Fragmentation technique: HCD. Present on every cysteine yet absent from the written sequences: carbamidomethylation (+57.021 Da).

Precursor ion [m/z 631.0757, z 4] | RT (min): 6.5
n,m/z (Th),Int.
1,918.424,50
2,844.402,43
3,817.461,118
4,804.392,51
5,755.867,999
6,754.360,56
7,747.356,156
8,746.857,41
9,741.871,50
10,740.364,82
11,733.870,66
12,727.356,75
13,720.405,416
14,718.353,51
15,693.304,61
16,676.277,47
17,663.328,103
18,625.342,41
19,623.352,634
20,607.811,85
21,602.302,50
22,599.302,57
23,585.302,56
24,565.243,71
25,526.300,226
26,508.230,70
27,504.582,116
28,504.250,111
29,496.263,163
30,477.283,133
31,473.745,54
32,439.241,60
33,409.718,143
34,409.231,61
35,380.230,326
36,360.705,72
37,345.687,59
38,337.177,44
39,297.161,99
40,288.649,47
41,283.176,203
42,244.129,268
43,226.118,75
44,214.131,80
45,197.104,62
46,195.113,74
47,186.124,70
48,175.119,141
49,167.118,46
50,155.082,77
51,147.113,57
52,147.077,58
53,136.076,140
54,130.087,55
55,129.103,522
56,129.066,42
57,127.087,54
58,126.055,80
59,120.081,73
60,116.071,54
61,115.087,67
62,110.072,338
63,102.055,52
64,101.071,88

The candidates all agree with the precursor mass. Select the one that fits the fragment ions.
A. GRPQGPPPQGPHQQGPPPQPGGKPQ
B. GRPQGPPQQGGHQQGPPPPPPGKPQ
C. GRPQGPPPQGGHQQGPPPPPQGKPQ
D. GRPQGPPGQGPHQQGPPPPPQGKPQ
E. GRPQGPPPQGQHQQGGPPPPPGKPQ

Chosen: B (GRPQGPPQQGGHQQGPPPPPPGKPQ). b and y ions matched in the spectrum: 7 for A, 21 for B, 8 for C, 8 for D and 14 for E.

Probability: 0.99
Identified fragments:
b15²⁺	755.867
y6	623.352
y7	720.405
Imm-H	110.072
internal PPGK	380.230
y2	244.129
y5	526.300
internal PGK	283.176
b5	496.263
b15-NH3²⁺	747.356
b8²⁺	409.718
internal PPPGK	477.283
y8	817.461
b15³⁺+i	504.582
b15³⁺	504.250
b13²⁺	663.328
b6²⁺	297.161
Imm-Q	101.071
b2	214.131
internal GP	155.082
y2-H2O	226.118
b14²⁺	727.356
internal PP	195.113
y7²⁺	360.705
internal GK	186.124
b2-NH3	197.104
y8²⁺	409.231
b4	439.241
b7²⁺	345.687
y1	147.077
b12²⁺	599.302
internal GP-CO	127.087
b9²⁺	473.745
b16²⁺	804.392
b14-H2O²⁺	718.353
b6-NH3²⁺	288.649
internal PP-CO	167.118
b7-NH3²⁺	337.177
b17-NH3²⁺	844.402
y1-H2O	129.066
b15-H2O²⁺	746.857